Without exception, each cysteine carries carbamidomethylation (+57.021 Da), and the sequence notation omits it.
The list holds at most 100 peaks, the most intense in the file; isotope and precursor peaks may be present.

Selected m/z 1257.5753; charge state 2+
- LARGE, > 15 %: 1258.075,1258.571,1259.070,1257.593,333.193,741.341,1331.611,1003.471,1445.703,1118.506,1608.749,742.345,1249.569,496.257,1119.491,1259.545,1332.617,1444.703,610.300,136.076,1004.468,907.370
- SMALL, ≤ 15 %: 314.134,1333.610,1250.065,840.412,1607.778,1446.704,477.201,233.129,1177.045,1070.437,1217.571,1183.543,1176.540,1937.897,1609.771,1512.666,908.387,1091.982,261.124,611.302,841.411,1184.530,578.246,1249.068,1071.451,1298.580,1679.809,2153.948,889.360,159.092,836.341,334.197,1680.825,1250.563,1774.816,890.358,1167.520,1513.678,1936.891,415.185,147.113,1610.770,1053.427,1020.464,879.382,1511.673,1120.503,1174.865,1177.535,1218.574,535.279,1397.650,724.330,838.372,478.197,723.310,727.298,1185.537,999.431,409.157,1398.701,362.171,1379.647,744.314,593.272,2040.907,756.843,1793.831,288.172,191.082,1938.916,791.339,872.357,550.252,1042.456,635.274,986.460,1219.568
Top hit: YPTDTGSNAYLNVDYVMNYWK
Est. probability: 99%
Could also be: nothing close
Modified residues: none
Elemental formula: C115H160N26O36S
Protein: Acidic mammalian chitinase (CHIA, Q9BZP6)
Location: 231-251
Taxon: Homo sapiens
Measured neutral mass: 2513.136 Da
Order not fixed by the main ion series: Y1-P2, S7-N8
Ions assigned:
mz,ion
333.193,y2
741.341,y5
1331.611,y10
1003.471,y7
1445.703,y11 isotope
1118.506,y8
742.345,y5 isotope
1249.569,parent-17^2 isotope
496.257,y3
1332.617,y10 isotope
1444.703,y11
610.300,y4
136.076,immonium Y
1004.468,y7 isotope
907.370,b9
314.134,PTD internal
1333.610,y10 2nd isotope
1250.065,parent-17^2 2nd isotope
840.412,y6
1607.778,y12
1446.704,y11 2nd isotope
477.201,b4
233.129,a2
1070.437,b10
1217.571,y9
1183.543,b11
1937.897,y16 isotope
261.124,b2
611.302,y4 isotope
841.411,y6 isotope
578.246,b5
1249.068,parent-17^2
889.360,b9-18
159.092,immonium W
836.341,b8
334.197,y2 isotope
1250.563,parent-17^2 3rd isotope
1774.816,y14-18
890.358,b9-18 isotope
1167.520,y20-17^2
1936.891,y16
415.185,PTDT internal
147.113,y1
1053.427,b10-17
879.382,a9
1511.673,b14
1218.574,y9 isotope
409.157,MNY internal
362.171,b3
593.272,y4-17
1938.916,y16 2nd isotope
550.252,a5
1042.456,a10
635.274,b6
986.460,y7-17
1219.568,y9 2nd isotope

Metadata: Origin (species): Homo sapiens. The proteins had been digested by trypsin. The technique used to fragment the peptides was HCD.